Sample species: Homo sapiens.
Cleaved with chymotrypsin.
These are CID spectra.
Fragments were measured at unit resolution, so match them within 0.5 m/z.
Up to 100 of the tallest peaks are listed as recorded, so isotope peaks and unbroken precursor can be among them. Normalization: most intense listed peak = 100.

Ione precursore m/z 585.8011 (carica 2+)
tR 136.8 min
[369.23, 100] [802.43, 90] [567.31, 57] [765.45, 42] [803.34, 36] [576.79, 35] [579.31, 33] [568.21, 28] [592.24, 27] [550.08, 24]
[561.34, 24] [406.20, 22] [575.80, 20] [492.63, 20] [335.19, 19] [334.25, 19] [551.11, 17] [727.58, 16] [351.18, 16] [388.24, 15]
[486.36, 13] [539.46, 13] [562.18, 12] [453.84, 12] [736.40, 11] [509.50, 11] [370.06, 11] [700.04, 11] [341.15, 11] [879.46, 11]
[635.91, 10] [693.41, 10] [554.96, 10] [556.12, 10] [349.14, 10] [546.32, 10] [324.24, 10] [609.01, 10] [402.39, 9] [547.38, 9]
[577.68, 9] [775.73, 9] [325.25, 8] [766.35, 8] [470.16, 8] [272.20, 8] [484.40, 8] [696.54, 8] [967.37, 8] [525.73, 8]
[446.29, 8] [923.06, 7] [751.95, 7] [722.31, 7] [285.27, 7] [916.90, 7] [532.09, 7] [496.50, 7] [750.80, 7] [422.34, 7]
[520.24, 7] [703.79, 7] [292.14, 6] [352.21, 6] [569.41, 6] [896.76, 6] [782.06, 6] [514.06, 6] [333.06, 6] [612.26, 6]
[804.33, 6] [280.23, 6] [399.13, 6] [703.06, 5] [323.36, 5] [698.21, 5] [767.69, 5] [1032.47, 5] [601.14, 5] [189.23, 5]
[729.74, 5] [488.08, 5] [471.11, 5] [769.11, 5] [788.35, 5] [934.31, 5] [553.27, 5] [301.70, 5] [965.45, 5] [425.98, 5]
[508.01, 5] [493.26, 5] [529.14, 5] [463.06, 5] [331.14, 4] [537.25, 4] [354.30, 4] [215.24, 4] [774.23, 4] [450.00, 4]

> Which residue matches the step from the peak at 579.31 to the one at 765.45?
Difference 186.14, in line with tryptophan (W) (residue mass 186.08).

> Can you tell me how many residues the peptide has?
The peptide has 11 residues.

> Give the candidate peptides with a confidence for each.
APSIPIWGGSW (99%)

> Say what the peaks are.
292.14,y2 +SW
349.14,y3 +G
406.20,y4 +G
592.24,y5 +W
802.43,y7 +PI
369.23,b4
579.31,b6 +PI
765.45,b7 +W
879.46,b9 +GG
331.14,y3-H2O
351.18,b4-H2O
561.34,b6-H2O
341.15,a4
576.79,precursor-H2O²⁺
370.06,b4 13C
562.18,b6-H2O 13C
766.35,b7 13C
803.34,y7 13C

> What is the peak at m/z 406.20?
m/z 406.20 represents y4, namely the last 4 residues (GGSW), charge 1+.

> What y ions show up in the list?
y2, y3, y4, y5 and y7.

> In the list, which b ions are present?
b4, b6, b7 and b9.

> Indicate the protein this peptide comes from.
IgGFc-binding protein (FCGBP, Q9Y6R7), residues 1834 to 1844.